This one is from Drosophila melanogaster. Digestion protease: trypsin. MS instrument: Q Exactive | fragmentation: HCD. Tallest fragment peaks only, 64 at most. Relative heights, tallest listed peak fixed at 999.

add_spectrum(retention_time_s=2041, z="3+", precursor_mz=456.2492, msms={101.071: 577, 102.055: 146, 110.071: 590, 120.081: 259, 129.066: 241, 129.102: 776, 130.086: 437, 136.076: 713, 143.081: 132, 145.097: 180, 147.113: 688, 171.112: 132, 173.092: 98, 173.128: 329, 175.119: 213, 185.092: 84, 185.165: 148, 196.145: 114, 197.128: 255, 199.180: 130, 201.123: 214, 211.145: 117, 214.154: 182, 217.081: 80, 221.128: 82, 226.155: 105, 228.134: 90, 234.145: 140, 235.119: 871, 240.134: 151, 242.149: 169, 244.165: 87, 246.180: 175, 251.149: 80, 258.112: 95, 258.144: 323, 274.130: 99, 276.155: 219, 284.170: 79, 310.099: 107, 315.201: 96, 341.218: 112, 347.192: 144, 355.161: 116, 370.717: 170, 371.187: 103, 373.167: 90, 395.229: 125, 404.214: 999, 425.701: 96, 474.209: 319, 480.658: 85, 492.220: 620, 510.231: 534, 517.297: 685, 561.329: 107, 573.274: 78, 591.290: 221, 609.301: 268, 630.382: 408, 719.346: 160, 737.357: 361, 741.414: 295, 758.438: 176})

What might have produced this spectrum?
HPSSTVQILGAEK 99%

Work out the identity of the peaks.
101.071 is imm Q | 102.055 is imm E | 110.071 is imm H | 129.066 is GA internal | 129.102 is y1-H2O | 130.086 is y1-NH3 | 147.113 is y1 | 171.112 is LG internal | 173.128 is TV-CO internal | 185.092 is PS internal | 201.123 is TV internal | 214.154 is QI-CO internal | 228.134 is VQ internal | 235.119 is b2 | 242.149 is QI internal | 258.144 is y2-H2O | 276.155 is y2 | 341.218 is VQI internal | 347.192 is y3 | 370.717 is y7-H2O^2 | 404.214 is y4 | 492.220 is b5-H2O | 510.231 is b5 | 517.297 is y5 | 591.290 is b6-H2O | 609.301 is b6 | 630.382 is y6 | 719.346 is b7-H2O | 737.357 is b7 | 741.414 is y7-NH3 | 758.438 is y7

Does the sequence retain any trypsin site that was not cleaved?
No missed sites.

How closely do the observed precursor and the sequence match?
Theoretical m/z = 456.2490, thus error = +0.4 ppm.

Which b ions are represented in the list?
b2, b5, b6 and b7.